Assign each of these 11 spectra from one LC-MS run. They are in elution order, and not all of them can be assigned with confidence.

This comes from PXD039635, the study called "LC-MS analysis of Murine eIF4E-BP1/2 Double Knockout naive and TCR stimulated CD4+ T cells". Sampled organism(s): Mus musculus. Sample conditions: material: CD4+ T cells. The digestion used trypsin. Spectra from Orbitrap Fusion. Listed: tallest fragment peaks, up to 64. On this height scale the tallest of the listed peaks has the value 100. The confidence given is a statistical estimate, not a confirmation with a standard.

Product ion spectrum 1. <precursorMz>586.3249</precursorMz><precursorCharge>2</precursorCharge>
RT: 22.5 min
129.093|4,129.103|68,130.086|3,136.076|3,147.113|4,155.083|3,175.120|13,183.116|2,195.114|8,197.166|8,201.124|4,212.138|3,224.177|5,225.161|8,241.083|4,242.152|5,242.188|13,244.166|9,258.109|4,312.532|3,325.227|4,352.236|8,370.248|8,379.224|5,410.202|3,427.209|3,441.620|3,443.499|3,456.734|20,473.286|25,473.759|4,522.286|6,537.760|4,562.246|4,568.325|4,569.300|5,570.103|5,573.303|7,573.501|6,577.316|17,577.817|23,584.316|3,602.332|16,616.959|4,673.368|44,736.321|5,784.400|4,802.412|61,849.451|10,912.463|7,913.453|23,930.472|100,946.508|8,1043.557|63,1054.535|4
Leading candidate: KLQEAEANLR
Estimated probability: 99%
Monoisotopic mass: 1170.6357 Da
Precursor mass error: -0.4 ppm
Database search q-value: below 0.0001
Assignments: 175.12 = y1; 473.29 = y4; 602.33 = y5; 673.37 = y6; 802.41 = y7; 930.47 = y8; 1043.56 = y9; 522.29 = y9(2+); 242.19 = b2; 370.25 = b3; 584.32 = y5-18; 784.40 = y7-18; 912.46 = y8-18; 913.45 = y8-17; 456.73 = y8-18(2+); 224.18 = b2-18; 225.16 = b2-17; 352.24 = b3-18; 577.82 = prec-17(2+); 242.15 = internal-LQ; 258.11 = internal-QE

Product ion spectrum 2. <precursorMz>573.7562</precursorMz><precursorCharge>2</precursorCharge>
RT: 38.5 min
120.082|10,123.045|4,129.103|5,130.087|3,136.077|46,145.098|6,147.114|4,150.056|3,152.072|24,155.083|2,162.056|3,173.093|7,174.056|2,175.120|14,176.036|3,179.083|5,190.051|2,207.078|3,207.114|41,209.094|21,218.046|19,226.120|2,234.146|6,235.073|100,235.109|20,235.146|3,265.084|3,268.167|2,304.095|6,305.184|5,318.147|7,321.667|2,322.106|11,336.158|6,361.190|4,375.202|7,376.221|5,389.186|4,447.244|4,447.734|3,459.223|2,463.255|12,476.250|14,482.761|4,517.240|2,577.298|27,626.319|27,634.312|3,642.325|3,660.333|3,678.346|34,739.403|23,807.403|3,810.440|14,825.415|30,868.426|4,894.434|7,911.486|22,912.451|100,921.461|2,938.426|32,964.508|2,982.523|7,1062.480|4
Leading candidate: SFSFTADSER
Estimated probability: 60%
Assignments: 175.12 = y1; 235.11 = b2; 207.11 = a2; 120.08 = imm(F)
Another precursor seems to contribute: YATALYSAASK/2 at m/z 573.30, with 147.11 = y1; 234.15 = y2; 305.18 = y3; 336.16 = b3; 376.22 = y4; 463.26 = y5; 626.32 = y6; 739.40 = y7; 810.44 = y8; 911.49 = y9; 912.45 = b9; 982.52 = y10

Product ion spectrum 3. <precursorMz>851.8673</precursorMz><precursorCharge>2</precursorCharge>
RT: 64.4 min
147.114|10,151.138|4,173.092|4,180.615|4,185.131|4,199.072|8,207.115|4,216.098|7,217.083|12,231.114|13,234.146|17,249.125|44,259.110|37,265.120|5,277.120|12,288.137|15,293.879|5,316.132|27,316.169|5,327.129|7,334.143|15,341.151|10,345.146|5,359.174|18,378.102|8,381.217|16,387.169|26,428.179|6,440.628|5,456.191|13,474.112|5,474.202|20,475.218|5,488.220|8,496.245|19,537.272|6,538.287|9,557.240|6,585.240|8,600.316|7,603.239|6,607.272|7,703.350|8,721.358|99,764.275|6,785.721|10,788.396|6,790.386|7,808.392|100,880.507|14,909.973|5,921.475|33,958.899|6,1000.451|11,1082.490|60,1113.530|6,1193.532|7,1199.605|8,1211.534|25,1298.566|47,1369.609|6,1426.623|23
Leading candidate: EFGASEC[+58.0055]ISPQDFSK
Estimated probability: 99%
Monoisotopic mass: 1701.7192 Da
Precursor mass error: +0.5 ppm
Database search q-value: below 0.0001
Assignments: 147.11 = y1; 234.15 = y2; 381.22 = y3; 496.25 = y4; 721.36 = y6; 808.39 = y7; 921.48 = y8; 1082.49 = y9; 1211.53 = y10; 1298.57 = y11; 1369.61 = y12; 1426.62 = y13; 277.12 = b2; 334.14 = b3; 607.27 = y5-17; 703.35 = y6-18; 790.39 = y7-18; 1193.53 = y10-18; 259.11 = b2-18; 316.13 = b3-18; 387.17 = b4-18; 474.20 = b5-18; 603.24 = b6-18; 249.13 = a2; 199.07 = internal-SE-18; 216.10 = internal-GAS; 217.08 = internal-SE; 341.15 = internal-PQD; 378.10 = internal-SEC[+58.0055]; 428.18 = internal-SPQD; 488.22 = internal-PQDF

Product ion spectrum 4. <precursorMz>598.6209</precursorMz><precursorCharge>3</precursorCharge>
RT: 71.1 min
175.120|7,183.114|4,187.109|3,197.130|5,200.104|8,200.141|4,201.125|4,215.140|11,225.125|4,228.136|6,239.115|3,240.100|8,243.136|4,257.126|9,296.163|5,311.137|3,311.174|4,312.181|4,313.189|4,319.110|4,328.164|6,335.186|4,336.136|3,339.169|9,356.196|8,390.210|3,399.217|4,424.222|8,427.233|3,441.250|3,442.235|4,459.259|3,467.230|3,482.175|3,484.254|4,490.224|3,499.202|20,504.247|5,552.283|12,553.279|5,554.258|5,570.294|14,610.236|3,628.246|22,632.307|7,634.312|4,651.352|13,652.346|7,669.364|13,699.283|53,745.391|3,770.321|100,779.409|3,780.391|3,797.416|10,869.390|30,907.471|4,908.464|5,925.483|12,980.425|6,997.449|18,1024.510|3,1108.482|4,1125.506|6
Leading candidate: ELAQQVQQVAAEYC[+58.0055]R
Estimated probability: 99%
Monoisotopic mass: 1792.8414 Da
Precursor mass error: -0.3 ppm
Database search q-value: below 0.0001
Assignments: 175.12 = y1; 336.14 = y2; 499.20 = y3; 628.25 = y4; 699.28 = y5; 770.32 = y6; 869.39 = y7; 997.45 = y8; 1125.51 = y9; 243.14 = b2; 442.24 = b4; 570.29 = b5; 669.36 = b6; 797.42 = b7; 925.48 = b8; 319.11 = y2-17; 482.18 = y3-17; 610.24 = y4-18; 980.43 = y8-17; 490.22 = y8-18(2+); 1108.48 = y9-17; 554.26 = y9-18(2+); 225.13 = b2-18; 296.16 = b3-18; 424.22 = b4-18; 552.28 = b5-18; 651.35 = b6-18; 779.41 = b7-18; 780.39 = b7-17; 907.47 = b8-18; 908.46 = b8-17; 215.14 = a2; 200.10 = internal-AQ; 200.14 = internal-QV-28; 228.14 = internal-QV; 257.13 = internal-QQ; 313.19 = internal-LAQ; 328.16 = internal-AQQ; 356.20 = internal-QQV; 427.23 = internal-AQQV; 441.25 = internal-LAQQ; 484.25 = internal-QQVQ

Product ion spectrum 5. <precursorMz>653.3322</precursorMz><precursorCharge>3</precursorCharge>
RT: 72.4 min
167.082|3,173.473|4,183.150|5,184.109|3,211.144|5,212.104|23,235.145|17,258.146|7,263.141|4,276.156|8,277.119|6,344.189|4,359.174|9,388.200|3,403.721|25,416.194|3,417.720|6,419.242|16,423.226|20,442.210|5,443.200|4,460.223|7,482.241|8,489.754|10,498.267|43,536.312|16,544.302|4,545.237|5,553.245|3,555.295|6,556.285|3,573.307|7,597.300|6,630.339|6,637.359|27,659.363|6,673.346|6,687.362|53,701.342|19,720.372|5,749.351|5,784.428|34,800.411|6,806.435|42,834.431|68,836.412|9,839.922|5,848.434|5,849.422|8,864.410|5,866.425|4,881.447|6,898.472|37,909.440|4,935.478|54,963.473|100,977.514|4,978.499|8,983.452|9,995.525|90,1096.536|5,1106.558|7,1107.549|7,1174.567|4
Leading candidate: YVRPGGGFEPNFTLFEK
Estimated probability: 99%
Monoisotopic mass: 1956.9734 Da
Precursor mass error: +0.7 ppm
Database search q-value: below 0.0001
Assignments: 276.16 = y2; 423.23 = y3; 536.31 = y4; 637.36 = y5; 784.43 = y6; 898.47 = y7; 995.53 = y8; 498.27 = y8(2+); 848.43 = y15(2+); 263.14 = b2; 419.24 = b3; 630.34 = b6; 687.36 = b7; 834.43 = b8; 417.72 = b8(2+); 963.47 = b9; 482.24 = b9(2+); 1174.57 = b11; 258.15 = y2-18; 881.45 = y7-17; 977.51 = y8-18; 978.50 = y8-17; 489.75 = y8-17(2+); 1106.56 = y9-18; 1107.55 = y9-17; 839.92 = y15-17(2+); 235.15 = a2; 659.36 = a7; 806.44 = a8; 935.48 = a9; 184.11 = internal-PN-28; 212.10 = internal-PN; 277.12 = internal-FE; 359.17 = internal-PNF; 416.19 = internal-PGGGF; 460.22 = internal-PNFT; 545.24 = internal-PGGGFE; 573.31 = internal-PNFTL; 720.37 = internal-PNFTLF

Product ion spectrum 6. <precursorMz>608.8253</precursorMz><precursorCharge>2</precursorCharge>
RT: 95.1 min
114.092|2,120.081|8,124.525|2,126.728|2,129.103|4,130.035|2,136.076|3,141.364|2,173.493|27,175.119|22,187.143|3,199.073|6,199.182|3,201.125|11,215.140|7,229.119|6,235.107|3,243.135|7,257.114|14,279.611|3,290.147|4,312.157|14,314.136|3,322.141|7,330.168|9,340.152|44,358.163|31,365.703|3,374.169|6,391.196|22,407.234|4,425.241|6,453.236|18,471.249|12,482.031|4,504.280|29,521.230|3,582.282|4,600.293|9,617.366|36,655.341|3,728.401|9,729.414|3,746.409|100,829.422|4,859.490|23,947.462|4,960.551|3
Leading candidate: IEDLETILDR
Estimated probability: 40%
Not ruled out: IEDLTEILDR [30%]
The order of two neighbouring residues is in doubt.
Assignments (first sequence): 175.12 = y1; 290.15 = y2; 617.37 = y5; 746.41 = y6; 859.49 = y7; 243.14 = b2; 358.16 = b3; 471.25 = b4; 600.29 = b5; 728.40 = y6-18; 340.15 = b3-18; 453.24 = b4-18; 582.28 = b5-18; 215.14 = a2; 330.17 = a3; 201.13 = internal-DL-28; 229.12 = internal-DL

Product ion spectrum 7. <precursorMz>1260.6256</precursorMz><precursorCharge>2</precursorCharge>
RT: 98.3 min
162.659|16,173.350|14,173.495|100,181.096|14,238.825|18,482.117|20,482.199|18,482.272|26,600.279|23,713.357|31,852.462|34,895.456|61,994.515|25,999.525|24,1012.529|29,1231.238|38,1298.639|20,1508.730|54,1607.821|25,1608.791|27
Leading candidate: GGGEVEALTVVPSGQQGLAIFTSESS
Estimated probability: 60%
Assignments: 1508.73 = y15; 1607.82 = y16; 713.36 = b8; 1012.53 = b11; 895.46 = b10-18; 994.52 = b11-18

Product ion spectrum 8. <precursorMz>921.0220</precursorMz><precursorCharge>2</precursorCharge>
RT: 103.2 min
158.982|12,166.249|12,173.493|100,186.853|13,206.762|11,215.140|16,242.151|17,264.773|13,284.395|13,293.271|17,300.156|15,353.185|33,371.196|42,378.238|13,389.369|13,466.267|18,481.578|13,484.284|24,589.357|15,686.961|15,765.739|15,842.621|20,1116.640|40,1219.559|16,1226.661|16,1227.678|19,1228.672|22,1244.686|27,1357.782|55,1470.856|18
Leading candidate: EIGAILQNAGTAILELSK
Estimated probability: 90%
Monoisotopic mass: 1840.0306 Da
Precursor mass error: -0.6 ppm
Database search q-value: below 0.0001
Assignments: 589.36 = y5; 1116.64 = y11; 1244.69 = y12; 1357.78 = y13; 1470.86 = y14; 300.16 = b3; 371.20 = b4; 484.28 = b5; 1226.66 = y12-18; 1227.68 = y12-17; 353.19 = b4-18; 466.27 = b5-18; 215.14 = a2; 242.15 = internal-LQ; 1228.67 = y12-17 iso1

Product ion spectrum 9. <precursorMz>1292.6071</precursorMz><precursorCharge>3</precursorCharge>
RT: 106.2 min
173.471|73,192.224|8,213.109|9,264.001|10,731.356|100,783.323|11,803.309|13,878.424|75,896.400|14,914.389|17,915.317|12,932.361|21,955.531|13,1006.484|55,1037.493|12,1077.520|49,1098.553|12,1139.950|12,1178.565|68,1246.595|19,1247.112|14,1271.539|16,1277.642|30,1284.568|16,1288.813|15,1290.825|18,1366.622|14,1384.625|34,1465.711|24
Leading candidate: VTEDENDEPIEIPSEDDGTVLLSTVTAQFPGAC[+58.0055]GLR
Estimated probability: 90%
Monoisotopic mass: 3874.7942 Da
Precursor mass error: +1.3 ppm
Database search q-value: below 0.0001
Assignments: 731.36 = y7; 878.42 = y8; 1006.48 = y9; 1077.52 = y10; 1178.57 = y11; 1277.64 = y12; 1465.71 = y14; 1246.60 = y24(2+); 803.31 = b7; 932.36 = b8; 1271.54 = b11; 1384.63 = b12; 915.32 = b8-17; 1366.62 = b12-18

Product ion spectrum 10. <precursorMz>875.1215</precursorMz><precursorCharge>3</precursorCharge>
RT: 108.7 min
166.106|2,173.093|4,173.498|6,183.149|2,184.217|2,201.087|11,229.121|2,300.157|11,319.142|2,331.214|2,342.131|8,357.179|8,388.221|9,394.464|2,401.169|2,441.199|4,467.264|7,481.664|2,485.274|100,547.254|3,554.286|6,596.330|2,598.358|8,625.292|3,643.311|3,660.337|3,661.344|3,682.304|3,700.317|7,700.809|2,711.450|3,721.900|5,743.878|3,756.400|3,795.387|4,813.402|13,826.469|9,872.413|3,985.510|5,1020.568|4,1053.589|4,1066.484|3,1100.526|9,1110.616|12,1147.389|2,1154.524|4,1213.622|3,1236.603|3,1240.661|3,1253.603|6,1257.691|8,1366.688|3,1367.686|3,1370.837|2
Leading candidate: AEVLDDGLPEDVLFGNLDLLPPSGK
Estimated probability: 99%
Monoisotopic mass: 2622.3429 Da
Precursor mass error: -0.1 ppm
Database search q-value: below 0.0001
Assignments: 388.22 = y4; 485.27 = y5; 598.36 = y6; 711.45 = y7; 826.47 = y8; 1053.59 = y10; 1110.62 = y11; 1257.69 = y12; 201.09 = b2; 300.16 = b3; 700.32 = b7; 813.40 = b8; 1154.52 = b11; 1253.60 = b12; 1366.69 = b13; 467.26 = y5-18; 1240.66 = y12-17; 625.29 = b6-18; 682.30 = b7-18; 795.39 = b8-18; 173.09 = a2; 229.12 = internal-EV; 319.14 = internal-FGN; 342.13 = internal-PED; 401.17 = internal-LDDG; 441.20 = internal-PEDV; 554.29 = internal-PEDVL; 1367.69 = b13 iso1

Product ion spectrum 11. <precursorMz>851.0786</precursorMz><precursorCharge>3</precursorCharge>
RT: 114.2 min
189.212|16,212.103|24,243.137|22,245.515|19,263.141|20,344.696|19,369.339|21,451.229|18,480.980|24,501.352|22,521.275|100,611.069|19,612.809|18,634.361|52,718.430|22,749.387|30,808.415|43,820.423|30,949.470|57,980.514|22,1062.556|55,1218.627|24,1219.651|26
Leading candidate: SAC[+58.0055]SLESNLEGLAGVLEADLPNYK
Estimated probability: 90%
Monoisotopic mass: 2550.2159 Da
Precursor mass error: -0.8 ppm
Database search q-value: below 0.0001
Assignments: 521.28 = y4; 634.36 = y5; 749.39 = y6; 820.42 = y7; 949.47 = y8; 1062.56 = y9; 212.10 = internal-PN; 243.14 = internal-LE